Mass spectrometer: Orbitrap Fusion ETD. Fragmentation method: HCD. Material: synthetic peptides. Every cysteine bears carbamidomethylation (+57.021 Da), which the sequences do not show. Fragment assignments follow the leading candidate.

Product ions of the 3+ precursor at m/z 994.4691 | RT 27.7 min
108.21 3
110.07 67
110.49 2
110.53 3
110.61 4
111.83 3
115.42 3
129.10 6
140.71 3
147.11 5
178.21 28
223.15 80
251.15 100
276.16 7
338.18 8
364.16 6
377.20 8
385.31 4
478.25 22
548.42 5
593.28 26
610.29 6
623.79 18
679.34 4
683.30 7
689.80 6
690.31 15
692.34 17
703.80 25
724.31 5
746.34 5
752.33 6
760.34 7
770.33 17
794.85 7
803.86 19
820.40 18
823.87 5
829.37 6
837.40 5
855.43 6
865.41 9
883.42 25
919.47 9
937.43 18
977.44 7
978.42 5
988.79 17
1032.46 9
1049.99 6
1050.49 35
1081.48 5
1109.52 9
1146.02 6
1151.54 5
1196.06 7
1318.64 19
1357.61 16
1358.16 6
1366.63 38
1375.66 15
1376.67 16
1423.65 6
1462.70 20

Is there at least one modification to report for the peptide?
None to report.

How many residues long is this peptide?
Peptide length = 27 residues.

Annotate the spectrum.
b2 at 251.15 | a2 at 223.15 | immonium H at 110.07 | y5 at 593.28 | b8 at 883.42 | b12(2+) at 703.80 | y4 at 478.25 | y14 at 1462.70 | b14(2+) at 803.86 | y12 at 1318.64 | b11(2+) at 623.79 | y7 at 820.40 | p-17(3+) at 988.79 | y6 at 692.34 | b7 at 770.33 | y13 isotope at 1376.67 | y13 at 1375.66 | b10 at 1109.52 | y8 at 919.47 | b8-18 at 865.41 | y3 at 377.20 | b3 at 338.18 | b6 at 683.30 | b14-18(2+) at 794.85 | b13(2+) at 760.34 | y2 at 276.16 | y19(2+) at 1049.99 | y1-18 at 129.10 | a8 at 855.43 | internal PEH at 364.16 | b7-18 at 752.33 | y1 at 147.11 | b20(2+) at 1081.48 | internal PEHCLS at 724.31 | y13-18(2+) at 679.34

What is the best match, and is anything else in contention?
HLSESESLPEHCLSGPSSQVQVDTTEK
Posterior probability: 0.99